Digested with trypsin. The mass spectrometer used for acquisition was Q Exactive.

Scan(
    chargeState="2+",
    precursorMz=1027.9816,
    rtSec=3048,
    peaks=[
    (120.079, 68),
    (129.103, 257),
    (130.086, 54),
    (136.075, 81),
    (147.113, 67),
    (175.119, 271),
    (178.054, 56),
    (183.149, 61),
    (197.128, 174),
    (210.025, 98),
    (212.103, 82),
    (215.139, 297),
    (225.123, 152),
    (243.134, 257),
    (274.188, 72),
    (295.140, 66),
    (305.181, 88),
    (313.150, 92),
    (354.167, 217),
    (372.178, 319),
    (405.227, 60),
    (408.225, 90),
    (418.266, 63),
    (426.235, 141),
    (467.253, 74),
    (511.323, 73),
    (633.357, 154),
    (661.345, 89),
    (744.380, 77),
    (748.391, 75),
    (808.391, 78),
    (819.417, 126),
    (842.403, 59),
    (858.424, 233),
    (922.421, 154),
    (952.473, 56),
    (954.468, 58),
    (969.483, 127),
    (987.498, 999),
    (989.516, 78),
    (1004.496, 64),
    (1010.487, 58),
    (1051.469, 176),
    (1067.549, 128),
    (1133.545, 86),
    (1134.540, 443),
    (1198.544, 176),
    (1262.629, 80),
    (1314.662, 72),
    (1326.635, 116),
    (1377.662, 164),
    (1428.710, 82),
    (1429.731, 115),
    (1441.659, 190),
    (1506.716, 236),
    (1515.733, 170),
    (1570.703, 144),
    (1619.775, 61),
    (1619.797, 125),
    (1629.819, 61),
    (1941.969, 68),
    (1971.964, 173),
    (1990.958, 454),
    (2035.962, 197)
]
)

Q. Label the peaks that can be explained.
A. 175.119 [y1 +R], 274.188 [y2 +V], 405.227 [y3 +M], 661.345 [y6 +GAQ], 808.391 [y7 +M(+15.99)], 922.421 [y8 +N], 1051.469 [y9 +E], 1198.544 [y10 +F], 1326.635 [y11 +K], 1441.659 [y12 +D], 1570.703 [y13 +E], 842.403 [y14++ +L], 243.134 [b2 +EI], 372.178 [b3 +E], 1004.496 [b8], 1133.545 [b9 +E], 744.380 [y7-CH4SO], 858.424 [y8-CH4SO], 1134.540 [y10-CH4SO], 1262.629 [y11-CH4SO], 1377.662 [y12-CH4SO], 1619.797 [y14-CH4SO], 954.468 [y16-H2O++], 225.123 [b2-H2O], 354.167 [b3-H2O], 467.253 [b4-H2O], 215.139 [a2], 120.079 [imm(F)]

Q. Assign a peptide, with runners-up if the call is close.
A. EIELEDKFENM(+15.99)GAQMVR (99%)
Looks chimeric with: LPNTLSGGGGNVPAADNTLGTK/2 at m/z 1027.53, with 147.113 [y1], 305.181 [y3], 418.266 [y4], 426.235 [b4], 633.357 [y6], 819.417 [y8], 1067.549 [b12], 1314.662 [y14], 1428.710 [y16]